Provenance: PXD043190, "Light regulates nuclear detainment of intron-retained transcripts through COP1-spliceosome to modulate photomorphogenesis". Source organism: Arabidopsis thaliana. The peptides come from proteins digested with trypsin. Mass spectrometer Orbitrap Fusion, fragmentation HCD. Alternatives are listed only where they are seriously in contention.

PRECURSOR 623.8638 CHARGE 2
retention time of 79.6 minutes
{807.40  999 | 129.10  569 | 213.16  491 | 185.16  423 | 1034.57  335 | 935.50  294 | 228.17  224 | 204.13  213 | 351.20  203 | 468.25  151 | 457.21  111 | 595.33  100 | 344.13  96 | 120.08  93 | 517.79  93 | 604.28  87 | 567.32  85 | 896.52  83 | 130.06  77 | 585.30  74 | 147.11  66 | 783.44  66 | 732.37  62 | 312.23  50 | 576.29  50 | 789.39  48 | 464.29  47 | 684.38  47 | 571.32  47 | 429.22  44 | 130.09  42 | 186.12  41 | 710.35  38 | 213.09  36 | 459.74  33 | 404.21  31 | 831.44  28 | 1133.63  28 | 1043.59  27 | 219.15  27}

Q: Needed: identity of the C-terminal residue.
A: That is lysine (K).

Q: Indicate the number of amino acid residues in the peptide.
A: The peptide is 11 residues long.

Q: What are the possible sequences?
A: LVVKPDMLFGK
Match confidence: secure, 99%

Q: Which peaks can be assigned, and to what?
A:
120.08,immonium F
129.10,y1-H2O
130.09,y1-NH3
147.11,y1
185.16,a2
186.12,y2-H2O
204.13,y2
213.09,internal-PD
213.16,b2
228.17,internal-VK
312.23,b3
344.13,internal-PDM
351.20,y3
404.21,y7++
457.21,internal-PDML
459.74,y8-NH3++
464.29,y4
468.25,y8++
517.79,y9++
567.32,y10++
595.33,y5
604.28,internal-PDMLF
710.35,y6
783.44,b7
789.39,y7-H2O
807.40,y7
896.52,b8
935.50,y8
1034.57,y9
1043.59,b9
1133.63,y10

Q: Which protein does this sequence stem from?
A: ATP-citrate synthase alpha chain protein 1 (ACLA-1, Q9SGY2), residues 55 to 65 (other genes whose proteins hold it: 7).